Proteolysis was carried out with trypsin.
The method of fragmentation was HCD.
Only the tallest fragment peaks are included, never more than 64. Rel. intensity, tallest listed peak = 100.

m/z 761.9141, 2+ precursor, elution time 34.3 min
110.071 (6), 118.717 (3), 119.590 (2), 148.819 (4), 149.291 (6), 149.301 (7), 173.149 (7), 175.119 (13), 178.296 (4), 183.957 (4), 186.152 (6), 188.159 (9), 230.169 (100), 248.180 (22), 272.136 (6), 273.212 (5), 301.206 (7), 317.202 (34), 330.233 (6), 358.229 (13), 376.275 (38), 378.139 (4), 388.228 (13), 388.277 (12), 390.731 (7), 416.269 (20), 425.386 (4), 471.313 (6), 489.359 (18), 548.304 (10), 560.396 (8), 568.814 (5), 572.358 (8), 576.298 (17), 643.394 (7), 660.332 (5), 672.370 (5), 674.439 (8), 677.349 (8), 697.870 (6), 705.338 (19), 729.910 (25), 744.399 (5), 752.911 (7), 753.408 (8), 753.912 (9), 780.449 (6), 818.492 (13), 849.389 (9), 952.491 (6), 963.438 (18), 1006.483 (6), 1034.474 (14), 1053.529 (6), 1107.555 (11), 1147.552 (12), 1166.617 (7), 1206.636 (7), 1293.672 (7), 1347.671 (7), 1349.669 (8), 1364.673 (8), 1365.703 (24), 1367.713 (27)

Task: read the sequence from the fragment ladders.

Converting the precursor at m/z 761.9141 (2+) to neutral mass gives 1521.814 Da.

y ladder from the C-terminus, baseline water + proton = 19.018:
y1 376.275: +357.257 = K(+229.16)
y2 489.359: +113.084 = L/I
y3 560.396: +71.037 = A
y4 674.439: +114.043 = N
y6 818.492: +144.053 = a gap that may be G + S (this step gives no order)
y8 1107.555: +289.063 = a gap that may be C(+57.02) + E (this step gives no order)
y9 1206.636: +99.081 = V
From the final y ion to the full peptide (MH+): 316.18 = S with the terminal +229.16

b series (read from the N-terminus; start 1.007, a proton):
b1 317.202: +316.195 = S with the terminal +229.16
b2 416.269: +99.067 = V
b3 576.298: +160.029 = C(+57.02)
b4 705.338: +129.040 = E
b6 849.389: +144.051 = a gap that may be G + S (this step gives no order)
b7 963.438: +114.049 = N
b8 1034.474: +71.036 = A
b9 1147.552: +113.078 = L/I
Between the last b ion and the whole peptide (MH+ - H2O): 357.26 = K(+229.16)

These singly charged ions give only part of the sequence: [TMT6plex]-SVC[Carbamidomethyl]E{144.051}NALK[TMT6plex]. Read L as L or I.

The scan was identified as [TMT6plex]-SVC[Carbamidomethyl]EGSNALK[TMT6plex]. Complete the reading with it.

144.051 = GS (calculated 144.053)
The peptide's calculated mass is 1521.823 Da.

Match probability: 0.90
Fragment matches: 230.169 -> tag ion; 317.202 -> b1+; 376.275 -> y1+; 388.277 -> a2+; 416.269 -> b2+; 489.359 -> y2+; 548.304 -> a3+; 560.396 -> y3+; 576.298 -> b3+; 674.439 -> y4+; 677.349 -> a4+; 705.338 -> b4+; 752.911 -> precursor-H2O++; 753.408 -> precursor-NH3++; 753.912 -> precursor-NH3++ isotope; 818.492 -> y6+; 849.389 -> b6+; 963.438 -> b7+; 1006.483 -> a8+; 1034.474 -> b8+; 1107.555 -> y8+; 1147.552 -> b9+; 1206.636 -> y9+
Probable co-eluting peptide: [TMT6plex]-QLTAHLQDVNR (2+, m/z 762.42): 175.119 -> y1+; 388.228 -> y3+; 471.313 -> b2+; 572.358 -> b3+; 643.394 -> b4+; 744.399 -> y6+; 952.491 -> y8+; 1166.617 -> y10+